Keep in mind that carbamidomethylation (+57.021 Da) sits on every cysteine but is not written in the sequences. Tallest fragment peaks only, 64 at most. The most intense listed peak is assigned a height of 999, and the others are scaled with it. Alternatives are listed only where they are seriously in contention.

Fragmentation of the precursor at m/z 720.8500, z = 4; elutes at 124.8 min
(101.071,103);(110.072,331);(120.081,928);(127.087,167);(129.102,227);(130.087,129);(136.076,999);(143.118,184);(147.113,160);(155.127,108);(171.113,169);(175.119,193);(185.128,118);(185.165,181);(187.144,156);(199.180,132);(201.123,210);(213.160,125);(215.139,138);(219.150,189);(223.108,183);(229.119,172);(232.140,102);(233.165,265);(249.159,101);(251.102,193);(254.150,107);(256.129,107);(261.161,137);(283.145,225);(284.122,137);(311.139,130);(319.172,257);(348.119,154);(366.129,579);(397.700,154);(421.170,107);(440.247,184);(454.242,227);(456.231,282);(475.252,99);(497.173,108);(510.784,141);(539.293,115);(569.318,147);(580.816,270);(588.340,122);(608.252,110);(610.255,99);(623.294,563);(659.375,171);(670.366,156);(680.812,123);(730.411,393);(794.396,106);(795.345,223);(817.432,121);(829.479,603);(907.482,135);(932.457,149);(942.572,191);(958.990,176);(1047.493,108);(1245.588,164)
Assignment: FLTHTHGLLGTLNN(deam)DPTDDFTLHSGR
How sure: 65%
Runners-up: FLTHTHGLLGTLN(deam)NDPTDDFTLHSGR - 35%
From protein: Sushi domain-containing protein 2 (SUSD2, Q9UGT4); Protein's organism: Homo sapiens
Peaks accounted for (top candidate): immonium H at 110.072; immonium F at 120.081; internal GL-28 at 143.118; internal GL at 171.113; y1 at 175.119; internal LT-28 at 187.144; internal LT at 215.139; y2 at 232.140; a2 at 233.165; b2 at 261.161; y3 at 319.172; b7(2+) at 397.700; b8(2+) at 454.242; y4 at 456.231; b9(2+) at 510.784; b10(2+) at 539.293; y5 at 569.318; b11-18(2+) at 580.816; y11(2+) at 623.294; y6 at 670.366; y12(2+) at 680.812; b7 at 794.396; y14(2+) at 795.345; y7 at 817.432; b8 at 907.482; y8 at 932.457; y9 at 1047.493; y11 at 1245.588

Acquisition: Biological source: Homo sapiens. Conditions of this sample: material: prostate tissue, formalin-fixed paraffin-embedded; method: Super-SILAC spike-in standard, SAX fractionation, Q Exactive; extract: whole cell protein extract, FASP digest. Digestion of the proteins employed trypsin. Acquired with HCD fragmentation.